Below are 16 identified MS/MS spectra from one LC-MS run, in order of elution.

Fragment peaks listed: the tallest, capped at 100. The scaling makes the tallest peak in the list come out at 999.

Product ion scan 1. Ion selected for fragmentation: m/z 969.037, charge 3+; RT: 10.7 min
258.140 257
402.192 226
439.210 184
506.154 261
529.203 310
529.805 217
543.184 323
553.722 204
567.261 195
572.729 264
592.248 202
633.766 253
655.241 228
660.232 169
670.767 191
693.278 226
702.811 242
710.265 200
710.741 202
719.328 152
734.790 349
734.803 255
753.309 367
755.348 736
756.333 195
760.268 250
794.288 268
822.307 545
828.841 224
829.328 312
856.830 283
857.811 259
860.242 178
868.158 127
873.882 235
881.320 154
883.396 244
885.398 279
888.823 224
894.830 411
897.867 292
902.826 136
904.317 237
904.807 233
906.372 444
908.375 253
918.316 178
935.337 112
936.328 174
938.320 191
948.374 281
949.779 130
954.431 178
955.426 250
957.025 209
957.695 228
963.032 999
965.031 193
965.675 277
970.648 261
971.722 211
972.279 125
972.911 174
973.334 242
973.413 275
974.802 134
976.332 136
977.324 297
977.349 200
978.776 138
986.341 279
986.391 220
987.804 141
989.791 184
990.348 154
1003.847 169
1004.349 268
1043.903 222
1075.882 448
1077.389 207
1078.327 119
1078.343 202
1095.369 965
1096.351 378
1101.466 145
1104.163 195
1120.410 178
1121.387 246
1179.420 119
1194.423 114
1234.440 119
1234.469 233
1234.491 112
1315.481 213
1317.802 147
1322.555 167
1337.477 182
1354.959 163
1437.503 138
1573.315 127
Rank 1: GKDTC(+57.02)EEDC(+57.02)PGSTM(+15.99)GYM(+15.99)AQSTQYEK
Estimated probability: 90%
Other candidates: none in contention
Formula: C115H177N31O49S4; Order taken from the database: G1-T4, C5-D8, P10-G11, S12-T13, M14-Y16, S20-Q22, E24-K25
Peaks accounted for: prec-H2O+++ (963.032); b9 (1095.369); y6 (755.348); b19++ (1075.882); int(DTC(+57.02)E) (506.154); y2-H2O (258.140); y12++ (734.803); y7 (883.396); b4 (402.192); y14++ (828.841); b23++ (1315.481); b13-NH3++ (710.741); b9-NH3 (1078.343); b13-H2O++ (710.265); y3 (439.210); b8-NH3 (918.316); y8 (954.431); b12-NH3++ (660.232); y9 (1101.466); b13 (1437.503); b16++ (902.826); b17++ (976.332); b8 (935.337)

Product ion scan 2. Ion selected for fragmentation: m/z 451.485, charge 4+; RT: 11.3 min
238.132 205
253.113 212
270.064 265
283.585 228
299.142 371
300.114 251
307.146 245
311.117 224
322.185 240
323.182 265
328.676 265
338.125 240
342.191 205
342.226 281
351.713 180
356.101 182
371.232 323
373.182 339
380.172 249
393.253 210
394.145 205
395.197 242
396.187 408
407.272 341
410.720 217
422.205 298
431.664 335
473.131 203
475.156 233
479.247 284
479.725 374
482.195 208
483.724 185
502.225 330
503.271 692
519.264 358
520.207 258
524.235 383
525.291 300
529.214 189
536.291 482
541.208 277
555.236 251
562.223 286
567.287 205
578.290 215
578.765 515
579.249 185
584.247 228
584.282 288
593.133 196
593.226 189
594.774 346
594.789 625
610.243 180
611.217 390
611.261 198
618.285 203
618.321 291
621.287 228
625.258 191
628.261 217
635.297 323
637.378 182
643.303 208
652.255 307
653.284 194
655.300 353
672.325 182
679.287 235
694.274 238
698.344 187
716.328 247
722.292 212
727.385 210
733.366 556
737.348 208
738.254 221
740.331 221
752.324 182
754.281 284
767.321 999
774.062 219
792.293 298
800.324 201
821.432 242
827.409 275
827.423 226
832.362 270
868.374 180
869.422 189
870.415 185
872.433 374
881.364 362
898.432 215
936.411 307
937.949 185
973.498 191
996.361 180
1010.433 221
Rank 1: LLAHVNPSTHTENELK
Estimated probability: 90%
Other candidates: none in contention
Formula: C78H127N23O26; Order taken from the database: L1-V5, P7-T9, T11-K16
Peaks accounted for: y6 (733.366); y3-H2O (371.232); y11++ (635.297); y10++ (578.290); y7 (870.415)

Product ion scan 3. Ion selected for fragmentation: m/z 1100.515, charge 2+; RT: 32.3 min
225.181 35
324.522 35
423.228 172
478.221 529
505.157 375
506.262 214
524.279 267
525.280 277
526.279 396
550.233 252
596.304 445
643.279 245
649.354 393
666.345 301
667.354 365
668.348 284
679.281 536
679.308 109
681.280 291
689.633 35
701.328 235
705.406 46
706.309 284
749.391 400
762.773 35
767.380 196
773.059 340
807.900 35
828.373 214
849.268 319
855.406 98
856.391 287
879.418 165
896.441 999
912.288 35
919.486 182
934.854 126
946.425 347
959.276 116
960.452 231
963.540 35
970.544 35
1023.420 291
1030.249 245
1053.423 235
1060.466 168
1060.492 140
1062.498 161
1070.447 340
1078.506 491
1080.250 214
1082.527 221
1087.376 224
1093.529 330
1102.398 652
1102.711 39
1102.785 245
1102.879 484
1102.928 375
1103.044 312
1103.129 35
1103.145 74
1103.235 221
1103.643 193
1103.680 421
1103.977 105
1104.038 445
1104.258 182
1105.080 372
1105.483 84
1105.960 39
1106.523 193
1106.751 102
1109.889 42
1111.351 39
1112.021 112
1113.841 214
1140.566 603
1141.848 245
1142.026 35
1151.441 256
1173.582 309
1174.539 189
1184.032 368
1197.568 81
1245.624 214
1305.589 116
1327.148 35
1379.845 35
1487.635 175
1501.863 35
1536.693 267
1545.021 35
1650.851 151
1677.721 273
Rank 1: TAIHTAATEMLGGPGIESQC(+57.02)R
Estimated probability: 90%
Other candidates: none in contention
Formula: C90H150N28O32S2; Order taken from the database: T1-H4, T8-E9, P14-I16, S18-R21
Peaks accounted for: b9 (896.441); b11 (1140.566); y5 (679.281); b8-H2O (749.391); y8 (946.425); y11 (1173.582); b7 (666.345); b5 (524.279); y4 (550.233); b5-H2O (506.262); b4 (423.228); y10 (1060.492); b12 (1197.568)

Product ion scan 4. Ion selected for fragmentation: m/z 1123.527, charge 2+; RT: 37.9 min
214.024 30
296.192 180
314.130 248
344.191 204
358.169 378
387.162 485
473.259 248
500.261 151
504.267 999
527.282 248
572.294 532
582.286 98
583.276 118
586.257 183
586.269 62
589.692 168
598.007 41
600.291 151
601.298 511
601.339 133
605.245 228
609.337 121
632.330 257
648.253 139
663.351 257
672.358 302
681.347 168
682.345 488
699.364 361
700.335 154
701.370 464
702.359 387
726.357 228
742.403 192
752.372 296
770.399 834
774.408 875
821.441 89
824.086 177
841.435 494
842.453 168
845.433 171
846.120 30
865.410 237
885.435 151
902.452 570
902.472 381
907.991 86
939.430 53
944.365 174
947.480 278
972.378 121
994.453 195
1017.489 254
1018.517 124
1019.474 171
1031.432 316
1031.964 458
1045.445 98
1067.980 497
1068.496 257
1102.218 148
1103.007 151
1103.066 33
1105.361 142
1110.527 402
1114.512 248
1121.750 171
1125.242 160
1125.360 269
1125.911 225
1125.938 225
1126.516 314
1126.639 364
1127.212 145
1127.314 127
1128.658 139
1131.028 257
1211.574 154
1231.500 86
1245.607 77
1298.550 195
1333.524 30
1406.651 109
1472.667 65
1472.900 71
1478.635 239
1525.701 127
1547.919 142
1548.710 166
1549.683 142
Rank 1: LAGEGATVAAC(+57.02)DLDGAAAQETVR
Estimated probability: 90%
Other candidates: none in contention
Formula: C91H152N28O36S; Order taken from the database: L1-T7, D12-L13, E20-R23
Peaks accounted for: y4 (504.267); y7 (774.408); b9 (770.399); b10 (841.435); y9 (902.472); b8 (699.364); y5 (632.330); y10 (1017.489); prec-H2O++ (1114.512); y17-H2O++ (865.410); y20-NH3++ (994.453); a9 (742.403); y8 (845.433); b8-H2O (681.347); b13-H2O (1211.574); b7 (600.291); y9-NH3 (885.435); b17-H2O (1525.701); b7-H2O (582.286); y12 (1245.607); b16 (1472.667)

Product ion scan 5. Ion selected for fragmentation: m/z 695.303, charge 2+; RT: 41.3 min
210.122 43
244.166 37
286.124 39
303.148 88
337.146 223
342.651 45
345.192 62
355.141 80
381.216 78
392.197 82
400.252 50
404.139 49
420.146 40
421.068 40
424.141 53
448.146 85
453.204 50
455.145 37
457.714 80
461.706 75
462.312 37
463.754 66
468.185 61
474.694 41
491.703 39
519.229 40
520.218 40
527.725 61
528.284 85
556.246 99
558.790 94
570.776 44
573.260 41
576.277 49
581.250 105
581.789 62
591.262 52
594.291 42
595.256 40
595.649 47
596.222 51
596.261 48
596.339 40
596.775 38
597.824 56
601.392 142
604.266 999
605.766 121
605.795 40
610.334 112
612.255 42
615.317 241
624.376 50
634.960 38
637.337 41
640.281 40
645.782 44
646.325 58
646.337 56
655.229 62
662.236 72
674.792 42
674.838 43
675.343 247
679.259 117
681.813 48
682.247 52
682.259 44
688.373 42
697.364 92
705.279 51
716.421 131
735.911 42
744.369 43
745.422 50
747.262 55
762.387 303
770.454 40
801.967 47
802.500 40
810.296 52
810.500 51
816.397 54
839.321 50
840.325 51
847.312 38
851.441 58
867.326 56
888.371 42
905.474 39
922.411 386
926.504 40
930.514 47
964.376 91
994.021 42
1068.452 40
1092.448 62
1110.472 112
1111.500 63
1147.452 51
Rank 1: (-17.03)-QAPGMC(+57.02)FSFHPK
Estimated probability: 99%
Other candidates: none in contention
Formula: C63H88N16O16S2; Order taken from the database: Q1-A2, H10-K12
Peaks accounted for: y10++ (604.266); y7 (922.411); y6 (762.387); y5 (615.317); b4 (337.146); y9 (1110.472); y4 (528.284); y3 (381.216); y7++ (461.706); b5 (468.185); y6-H2O (744.369); y10-H2O++ (595.256); int(FSFH) (519.229)

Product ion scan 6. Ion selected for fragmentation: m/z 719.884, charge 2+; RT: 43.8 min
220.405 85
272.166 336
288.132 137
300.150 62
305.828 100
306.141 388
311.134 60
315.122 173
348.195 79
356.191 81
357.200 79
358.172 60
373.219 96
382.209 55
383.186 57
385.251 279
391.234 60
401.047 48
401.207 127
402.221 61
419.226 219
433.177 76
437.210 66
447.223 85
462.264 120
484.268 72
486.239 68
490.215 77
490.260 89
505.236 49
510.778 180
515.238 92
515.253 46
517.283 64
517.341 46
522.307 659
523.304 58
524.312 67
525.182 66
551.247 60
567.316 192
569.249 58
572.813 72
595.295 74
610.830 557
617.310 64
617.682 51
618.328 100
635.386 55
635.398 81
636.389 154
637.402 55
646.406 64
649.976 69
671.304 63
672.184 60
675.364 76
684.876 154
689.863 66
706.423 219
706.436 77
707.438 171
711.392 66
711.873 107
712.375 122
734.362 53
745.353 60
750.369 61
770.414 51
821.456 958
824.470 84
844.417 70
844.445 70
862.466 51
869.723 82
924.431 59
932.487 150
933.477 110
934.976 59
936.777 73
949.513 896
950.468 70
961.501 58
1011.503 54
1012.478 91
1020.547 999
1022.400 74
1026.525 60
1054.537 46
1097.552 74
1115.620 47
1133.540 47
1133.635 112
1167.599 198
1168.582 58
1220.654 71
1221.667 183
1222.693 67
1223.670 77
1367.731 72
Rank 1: AFSIAQDALHIPR
Estimated probability: 99%
Other candidates: none in contention
Formula: C65H103N19O18; Order taken from the database: P12-R13
Peaks accounted for: y9 (1020.547); y7 (821.456); y8 (949.513); y4 (522.307); y11++ (610.830); b3 (306.141); y2 (272.166); y3 (385.251); b4 (419.226); b11 (1167.599); y10++ (567.316); y9++ (510.778); y8-NH3 (932.487); b3-H2O (288.132); b4-H2O (401.207); a5 (462.264); y10 (1133.635); b6 (618.328); b5 (490.260); y5 (635.398); y6 (706.436); y12-H2O++ (675.364); y12 (1367.731); y11 (1220.654); int(DALH) (437.210); prec-NH3++ (711.392); y7-H2O++ (402.221); a10 (1026.525); y10-H2O (1115.620); b10 (1054.537)

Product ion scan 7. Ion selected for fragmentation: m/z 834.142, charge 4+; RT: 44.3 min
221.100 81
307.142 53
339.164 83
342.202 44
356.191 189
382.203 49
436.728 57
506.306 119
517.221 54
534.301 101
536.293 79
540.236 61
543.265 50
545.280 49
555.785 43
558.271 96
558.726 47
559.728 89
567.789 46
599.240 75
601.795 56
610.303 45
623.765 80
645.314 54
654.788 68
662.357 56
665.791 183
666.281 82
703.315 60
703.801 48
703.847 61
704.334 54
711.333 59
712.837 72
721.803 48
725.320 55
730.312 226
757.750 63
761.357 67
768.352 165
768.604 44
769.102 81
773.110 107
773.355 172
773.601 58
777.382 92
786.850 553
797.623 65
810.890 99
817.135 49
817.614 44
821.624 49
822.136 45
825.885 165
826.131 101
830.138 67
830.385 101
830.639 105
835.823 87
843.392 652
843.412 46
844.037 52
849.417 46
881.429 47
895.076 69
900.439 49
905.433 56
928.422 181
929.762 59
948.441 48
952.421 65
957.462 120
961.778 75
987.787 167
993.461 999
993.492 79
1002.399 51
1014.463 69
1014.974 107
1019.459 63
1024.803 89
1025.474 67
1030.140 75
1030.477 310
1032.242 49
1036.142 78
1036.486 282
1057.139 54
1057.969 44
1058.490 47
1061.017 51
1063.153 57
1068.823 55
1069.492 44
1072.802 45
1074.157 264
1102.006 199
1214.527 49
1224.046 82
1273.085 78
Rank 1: LNQPVTHVDQSSDNIIIETLNHEHYEC(+57.02)K
Estimated probability: 99%
Other candidates: none in contention
Formula: C142H221N41O50S; Order taken from the database: P4-S11, T19-L20, H22-H24, Y25-E26
Peaks accounted for: y25+++ (993.461); y13++ (843.392); y12++ (786.850); y27+++ (1074.157); y11++ (730.312); b3 (356.191); y10++ (665.791); b14++ (768.352); b5-H2O (534.301); b10-NH3++ (558.271); b3-NH3 (339.164); b18-H2O++ (993.492); y26+++ (1036.142); y4 (599.240); y16++ (1014.463); b13++ (711.333); b8-NH3++ (436.728); b27+++ (1063.153); b11-NH3++ (601.795); b12-NH3++ (645.314); y2 (307.142); y7 (1002.399); y20-NH3++ (1214.527); y11-NH3++ (721.803); y15-NH3++ (948.441); b16++ (881.429); y8++ (558.726); b11++ (610.303); y17++ (1057.969)

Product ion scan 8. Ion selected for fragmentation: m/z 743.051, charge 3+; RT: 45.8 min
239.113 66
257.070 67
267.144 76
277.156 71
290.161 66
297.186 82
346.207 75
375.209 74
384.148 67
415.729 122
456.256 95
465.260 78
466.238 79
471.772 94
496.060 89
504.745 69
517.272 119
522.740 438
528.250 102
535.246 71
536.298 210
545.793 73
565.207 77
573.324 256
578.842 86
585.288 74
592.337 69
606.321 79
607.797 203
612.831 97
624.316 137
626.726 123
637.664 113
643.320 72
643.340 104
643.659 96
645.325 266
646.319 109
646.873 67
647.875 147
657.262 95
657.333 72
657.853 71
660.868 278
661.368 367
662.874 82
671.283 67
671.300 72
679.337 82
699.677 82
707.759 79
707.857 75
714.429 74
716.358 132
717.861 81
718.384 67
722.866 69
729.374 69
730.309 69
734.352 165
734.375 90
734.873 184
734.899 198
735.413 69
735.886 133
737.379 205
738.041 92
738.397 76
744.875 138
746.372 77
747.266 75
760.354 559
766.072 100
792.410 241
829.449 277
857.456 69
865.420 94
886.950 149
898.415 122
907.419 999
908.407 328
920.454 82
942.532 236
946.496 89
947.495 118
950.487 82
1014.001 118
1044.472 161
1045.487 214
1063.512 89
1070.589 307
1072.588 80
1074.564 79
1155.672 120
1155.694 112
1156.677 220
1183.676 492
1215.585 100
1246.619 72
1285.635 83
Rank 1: LADRPYIIAGLHFDQEVNR
Estimated probability: 99%
Other candidates: none in contention
Formula: C100H155N29O29; Order taken from the database: L1-D3, V17-R19
Peaks accounted for: y7 (907.419); y6 (760.354); b11 (1183.676); y8++ (522.740); b12++ 13C (661.368); b10 (1070.589); b12++ (660.868); b7 (829.449); y5 (645.325); b8 (942.532); prec-NH3+++ (737.379); y10++ (607.797); y8 (1044.472); b6 (716.358); a11 (1155.672); y4 (517.272); y16+++ (643.340); b4 (456.256); b8++ (471.772); y11 (1285.635); b16++ (920.454); y11++ (643.320); b5++ (277.156); b11++ (592.337)

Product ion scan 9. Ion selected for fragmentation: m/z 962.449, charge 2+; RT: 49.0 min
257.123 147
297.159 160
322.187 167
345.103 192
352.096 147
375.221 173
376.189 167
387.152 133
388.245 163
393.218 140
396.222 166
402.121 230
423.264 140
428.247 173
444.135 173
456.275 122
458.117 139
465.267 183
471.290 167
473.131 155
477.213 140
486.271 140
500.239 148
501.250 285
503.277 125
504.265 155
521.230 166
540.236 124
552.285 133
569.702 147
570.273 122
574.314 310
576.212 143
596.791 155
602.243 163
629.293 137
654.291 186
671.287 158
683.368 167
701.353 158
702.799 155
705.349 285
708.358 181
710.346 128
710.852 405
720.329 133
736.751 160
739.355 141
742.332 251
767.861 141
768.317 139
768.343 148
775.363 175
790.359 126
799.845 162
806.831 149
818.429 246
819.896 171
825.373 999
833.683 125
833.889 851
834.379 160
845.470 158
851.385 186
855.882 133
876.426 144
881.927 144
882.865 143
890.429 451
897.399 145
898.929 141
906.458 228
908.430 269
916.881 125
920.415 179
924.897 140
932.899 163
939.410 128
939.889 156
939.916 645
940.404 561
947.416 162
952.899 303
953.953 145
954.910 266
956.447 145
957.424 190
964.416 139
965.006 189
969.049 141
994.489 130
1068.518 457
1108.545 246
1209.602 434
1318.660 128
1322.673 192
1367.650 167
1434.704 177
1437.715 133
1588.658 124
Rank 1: GPSDSIANNYSLMAQDLK
Estimated probability: 90%
Other candidates: none in contention
Formula: C81H130N22O30S; Order taken from the database: G1-I6, A7-N8, Y10-S11, D16-K18
Peaks accounted for: y9 (1068.518); y5 (574.314); y6 (705.349); b8 (742.332); y7 (818.429); y3 (375.221); y12 (1367.650); prec-NH3++ (953.953); y16-H2O++ (876.426); y4 (503.277)

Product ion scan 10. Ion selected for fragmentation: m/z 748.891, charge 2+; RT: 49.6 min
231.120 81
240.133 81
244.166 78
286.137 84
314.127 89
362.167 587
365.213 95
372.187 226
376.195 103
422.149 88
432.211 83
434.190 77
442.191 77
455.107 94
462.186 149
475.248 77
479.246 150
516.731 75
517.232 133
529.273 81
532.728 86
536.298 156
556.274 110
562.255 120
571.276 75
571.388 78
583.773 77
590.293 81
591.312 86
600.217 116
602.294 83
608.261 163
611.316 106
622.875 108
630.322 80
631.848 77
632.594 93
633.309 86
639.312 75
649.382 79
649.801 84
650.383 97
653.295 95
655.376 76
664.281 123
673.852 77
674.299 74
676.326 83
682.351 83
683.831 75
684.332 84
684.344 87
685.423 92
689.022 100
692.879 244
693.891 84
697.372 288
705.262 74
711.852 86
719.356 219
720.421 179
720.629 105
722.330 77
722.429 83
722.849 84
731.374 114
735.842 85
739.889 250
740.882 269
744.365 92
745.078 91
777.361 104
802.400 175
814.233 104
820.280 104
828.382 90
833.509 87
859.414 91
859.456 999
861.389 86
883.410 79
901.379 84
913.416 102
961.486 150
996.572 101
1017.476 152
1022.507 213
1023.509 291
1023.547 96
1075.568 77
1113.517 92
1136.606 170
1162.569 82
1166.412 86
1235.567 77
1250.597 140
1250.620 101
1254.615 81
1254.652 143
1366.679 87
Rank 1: NKEEYLALIFEK
Estimated probability: 90%
Other candidates: none in contention
Formula: C70H109N15O21; Order taken from the database: N1-K2, I9-F10, E11-K12
Peaks accounted for: prec-H2O++ (739.889); b3 (372.187); y6 (720.421); y4 (536.298); b8 (961.486); y10 (1254.652); b5 (664.281); b10++ (611.316); b6 (777.361); y8 (996.572); y7 (833.509); b9-NH3++ (529.273); y5 (649.382)
Apparently also in the isolation window: FVDLYGAQTIVDR, charge 2, m/z 748.88; its peaks: b3 (362.167); b4 (475.248); y8 (859.456); y11 (1250.620)

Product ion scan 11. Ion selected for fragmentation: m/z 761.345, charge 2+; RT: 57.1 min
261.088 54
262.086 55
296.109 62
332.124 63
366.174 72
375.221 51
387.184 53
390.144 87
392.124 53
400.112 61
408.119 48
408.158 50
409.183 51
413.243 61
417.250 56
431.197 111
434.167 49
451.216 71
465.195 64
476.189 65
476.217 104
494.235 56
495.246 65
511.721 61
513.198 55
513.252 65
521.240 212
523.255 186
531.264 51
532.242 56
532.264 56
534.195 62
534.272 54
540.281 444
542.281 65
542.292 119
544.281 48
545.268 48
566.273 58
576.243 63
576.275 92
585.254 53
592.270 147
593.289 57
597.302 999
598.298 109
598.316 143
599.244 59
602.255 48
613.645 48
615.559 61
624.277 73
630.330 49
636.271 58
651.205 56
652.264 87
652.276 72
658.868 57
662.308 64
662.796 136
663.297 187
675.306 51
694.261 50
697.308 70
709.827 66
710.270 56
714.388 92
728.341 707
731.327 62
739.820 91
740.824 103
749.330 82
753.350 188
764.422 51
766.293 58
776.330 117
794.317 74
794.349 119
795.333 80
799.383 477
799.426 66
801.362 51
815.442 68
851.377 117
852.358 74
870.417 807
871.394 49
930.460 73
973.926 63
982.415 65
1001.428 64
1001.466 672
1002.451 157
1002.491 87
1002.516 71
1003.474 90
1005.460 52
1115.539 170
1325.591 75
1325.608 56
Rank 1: EMFLMAAMGPPGGGR
Estimated probability: 99%
Other candidates: none in contention
Formula: C65H104N18O18S3; Order taken from the database: E1-M2, P10-R15
Peaks accounted for: y7 (597.302); y10 (870.417); y8 (728.341); y11 (1001.466); y9 (799.383); y6 (540.281); b4 (521.240); y6-NH3 (523.255); b7 (794.349); b7-H2O (776.330); b3-H2O (390.144); int(PPGGG) (366.174); b5 (652.276); b9 (982.415); b2 (261.088); b3 (408.158)

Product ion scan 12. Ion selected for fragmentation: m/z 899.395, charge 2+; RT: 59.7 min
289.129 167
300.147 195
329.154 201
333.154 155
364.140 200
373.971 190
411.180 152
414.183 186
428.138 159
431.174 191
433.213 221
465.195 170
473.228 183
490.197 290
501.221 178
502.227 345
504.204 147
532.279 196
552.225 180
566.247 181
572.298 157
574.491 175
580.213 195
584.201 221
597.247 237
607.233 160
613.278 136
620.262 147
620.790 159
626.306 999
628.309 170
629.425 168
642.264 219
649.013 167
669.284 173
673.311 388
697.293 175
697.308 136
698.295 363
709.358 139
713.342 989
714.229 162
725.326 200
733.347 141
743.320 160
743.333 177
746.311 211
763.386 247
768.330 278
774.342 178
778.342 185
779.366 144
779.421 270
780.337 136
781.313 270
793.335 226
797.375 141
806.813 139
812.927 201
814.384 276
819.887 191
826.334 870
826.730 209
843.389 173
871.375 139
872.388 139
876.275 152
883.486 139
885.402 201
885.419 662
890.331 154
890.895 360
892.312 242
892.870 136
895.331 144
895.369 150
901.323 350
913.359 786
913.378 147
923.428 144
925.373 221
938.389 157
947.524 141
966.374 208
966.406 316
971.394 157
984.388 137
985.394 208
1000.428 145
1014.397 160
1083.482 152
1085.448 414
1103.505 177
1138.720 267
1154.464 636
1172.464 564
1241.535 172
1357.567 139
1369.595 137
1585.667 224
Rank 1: FTDFWESATSPTQSPP
Estimated probability: 90%
Other candidates: none in contention
Formula: C82H112N18O28; Order taken from the database: F1-W5, P11-S14
Peaks accounted for: y6 (626.306); y7 (713.342); b6 (826.334); b7 (913.359); y9 (885.419); b10-H2O (1154.464); b9 (1085.448); y8 (814.384); b14 (1585.667); b5 (697.293); y4-NH3 (411.180); y11-H2O (1083.482)

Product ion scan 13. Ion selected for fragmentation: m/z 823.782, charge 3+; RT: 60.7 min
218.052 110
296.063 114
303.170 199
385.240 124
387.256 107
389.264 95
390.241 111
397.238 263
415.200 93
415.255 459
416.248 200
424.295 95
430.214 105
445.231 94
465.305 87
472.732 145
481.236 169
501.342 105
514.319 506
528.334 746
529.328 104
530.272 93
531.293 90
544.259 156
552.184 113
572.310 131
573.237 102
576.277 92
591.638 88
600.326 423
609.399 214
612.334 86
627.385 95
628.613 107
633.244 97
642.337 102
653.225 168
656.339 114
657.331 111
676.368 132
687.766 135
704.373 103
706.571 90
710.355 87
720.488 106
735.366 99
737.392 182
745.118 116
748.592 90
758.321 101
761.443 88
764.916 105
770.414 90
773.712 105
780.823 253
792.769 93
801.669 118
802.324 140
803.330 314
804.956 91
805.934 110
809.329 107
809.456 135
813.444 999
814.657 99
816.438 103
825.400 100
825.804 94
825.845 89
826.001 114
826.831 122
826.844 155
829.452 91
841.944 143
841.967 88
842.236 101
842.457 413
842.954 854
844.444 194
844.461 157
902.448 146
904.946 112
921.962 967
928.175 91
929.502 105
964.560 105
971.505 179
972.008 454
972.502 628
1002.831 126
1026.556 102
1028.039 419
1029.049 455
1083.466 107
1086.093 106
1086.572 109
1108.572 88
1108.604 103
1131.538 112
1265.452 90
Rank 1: STLILVC(+57.02)GPPPLIQTAAHPNLEK
Estimated probability: 90%
Other candidates: none in contention
Formula: C111H185N29O32S; Order taken from the database: S1-I4, P10-I13, Q14-A17, P19-K23
Peaks accounted for: y15++ (813.444); y17++ (921.962); b5 (528.334); b4 (415.255); y5 (600.326); y19++ (1028.039); b4-H2O (397.238); b6-H2O (609.399); y6 (737.392); y18++ (971.505); b8 (844.461); a4 (387.256); y14++ (764.916); y15-NH3++ (804.956); y16++ (841.967); y10 (1108.572)

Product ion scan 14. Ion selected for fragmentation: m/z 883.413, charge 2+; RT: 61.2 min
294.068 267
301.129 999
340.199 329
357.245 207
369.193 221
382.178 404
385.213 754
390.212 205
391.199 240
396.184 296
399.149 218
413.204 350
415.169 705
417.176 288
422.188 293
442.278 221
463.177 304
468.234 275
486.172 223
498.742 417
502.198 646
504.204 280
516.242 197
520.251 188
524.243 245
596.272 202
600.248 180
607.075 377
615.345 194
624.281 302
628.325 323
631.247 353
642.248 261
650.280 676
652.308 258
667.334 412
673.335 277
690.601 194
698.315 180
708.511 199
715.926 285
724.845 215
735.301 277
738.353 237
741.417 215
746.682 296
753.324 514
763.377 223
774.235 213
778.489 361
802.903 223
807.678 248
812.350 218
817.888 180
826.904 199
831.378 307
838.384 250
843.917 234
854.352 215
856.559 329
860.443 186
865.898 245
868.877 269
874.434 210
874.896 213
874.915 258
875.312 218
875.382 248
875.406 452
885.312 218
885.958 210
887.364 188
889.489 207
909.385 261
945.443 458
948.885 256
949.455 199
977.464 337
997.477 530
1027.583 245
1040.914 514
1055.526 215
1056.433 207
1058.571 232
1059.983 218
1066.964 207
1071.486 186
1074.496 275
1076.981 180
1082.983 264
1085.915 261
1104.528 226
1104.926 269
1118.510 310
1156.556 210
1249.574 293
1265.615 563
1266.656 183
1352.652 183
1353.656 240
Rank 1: NWNSPVASFIMESQR
Estimated probability: 99%
Other candidates: none in contention
Formula: C77H116N22O24S; Order taken from the database: N1-W2, P5-V6, S8-F9, M11-E12, S13-R15
Peaks accounted for: b2 (301.129); b3 (415.169); y5 (650.280); b4 (502.198); y8 (997.477); y12-H2O++ (667.334); prec-NH3++ (874.915); b8-H2O (838.384); y6 (763.377); y13-NH3++ (724.845); y3 (390.212); b6 (698.315); y14-NH3++ (817.888)

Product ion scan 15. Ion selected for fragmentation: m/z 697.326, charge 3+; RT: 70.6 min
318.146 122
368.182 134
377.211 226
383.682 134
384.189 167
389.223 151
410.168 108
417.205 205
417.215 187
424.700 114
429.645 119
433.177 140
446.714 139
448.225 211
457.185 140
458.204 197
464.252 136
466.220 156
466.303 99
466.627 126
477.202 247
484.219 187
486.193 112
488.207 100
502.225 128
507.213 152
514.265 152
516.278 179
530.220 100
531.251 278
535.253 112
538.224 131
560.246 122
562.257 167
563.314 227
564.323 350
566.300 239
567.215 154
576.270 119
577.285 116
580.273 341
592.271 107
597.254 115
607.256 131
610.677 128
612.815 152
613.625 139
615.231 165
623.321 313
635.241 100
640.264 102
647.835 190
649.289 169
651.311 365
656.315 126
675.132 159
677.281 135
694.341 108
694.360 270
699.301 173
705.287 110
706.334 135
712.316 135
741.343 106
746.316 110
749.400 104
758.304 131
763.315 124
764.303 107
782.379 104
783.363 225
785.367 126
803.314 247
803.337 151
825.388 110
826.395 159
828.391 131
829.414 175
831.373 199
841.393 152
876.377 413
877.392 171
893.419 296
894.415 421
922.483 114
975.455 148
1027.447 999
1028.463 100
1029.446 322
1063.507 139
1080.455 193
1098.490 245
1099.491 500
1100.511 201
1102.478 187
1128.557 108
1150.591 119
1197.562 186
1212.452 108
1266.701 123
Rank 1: GLM(+15.99)VYANQVASDMMVSVMK
Estimated probability: 99%
Other candidates: none in contention
Formula: C88H148N22O28S4; Order taken from the database: G1-M3, N7-Q8, S11-D12, S16-K19
Peaks accounted for: y9 (1027.447); b8-NH3 (876.377); b6 (651.311); b5 (580.273); a6 (623.321); b8 (893.419); y6 (694.360); int(YANQ) (477.202); y10 (1098.490); y5 (563.314); b4 (417.215); y11 (1197.562); b5-CH4SO (516.278); b8-CH4SO (829.414); b5-H2O (562.257); b9-NH3 (975.455); b10 (1063.507); y4 (464.252); y15-H2O++ (828.391); b3 (318.146); y7 (825.388); int(M(+15.99)VY) (410.168)

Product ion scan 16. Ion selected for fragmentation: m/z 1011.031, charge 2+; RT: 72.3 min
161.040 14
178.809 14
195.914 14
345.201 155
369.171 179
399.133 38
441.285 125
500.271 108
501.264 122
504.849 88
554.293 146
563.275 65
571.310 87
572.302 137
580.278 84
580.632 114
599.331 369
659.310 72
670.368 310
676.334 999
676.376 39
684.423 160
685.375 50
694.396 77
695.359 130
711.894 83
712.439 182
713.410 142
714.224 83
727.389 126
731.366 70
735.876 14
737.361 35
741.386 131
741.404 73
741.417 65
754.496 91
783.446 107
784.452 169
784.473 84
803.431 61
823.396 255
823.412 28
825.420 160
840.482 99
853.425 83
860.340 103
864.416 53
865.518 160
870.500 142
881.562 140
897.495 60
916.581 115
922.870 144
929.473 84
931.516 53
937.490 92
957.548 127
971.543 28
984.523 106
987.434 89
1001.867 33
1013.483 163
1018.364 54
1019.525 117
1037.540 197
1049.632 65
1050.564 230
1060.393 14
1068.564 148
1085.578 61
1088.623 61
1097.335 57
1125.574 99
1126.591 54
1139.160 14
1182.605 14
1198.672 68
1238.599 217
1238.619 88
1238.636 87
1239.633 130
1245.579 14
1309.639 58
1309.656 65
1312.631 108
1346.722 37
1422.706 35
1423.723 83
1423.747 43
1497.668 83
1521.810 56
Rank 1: LADTVVLAGGSTLFPGFAER
Estimated probability: 99%
Other candidates: none in contention
Formula: C92H145N23O28; Order taken from the database: L1-V5, P15-R20
Peaks accounted for: y6 (676.334); b6 (599.331); y9 (1037.540); y12 13C (1239.633); y9-H2O (1019.525); b5 (500.271); b8 (783.446); b11 (984.523); b9 (840.482); y12 (1238.619); y6-NH3 (659.310); b13 (1198.672); y13 (1309.656); b12 (1085.578); b10 (897.495); y15 (1521.810); y7 (823.412)

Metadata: Recorded for this sample: organism: Macaca fascicularis; material: sperm. Proteins were subjected to digestion with trypsin. Mass spectrometer: timsTOF Pro.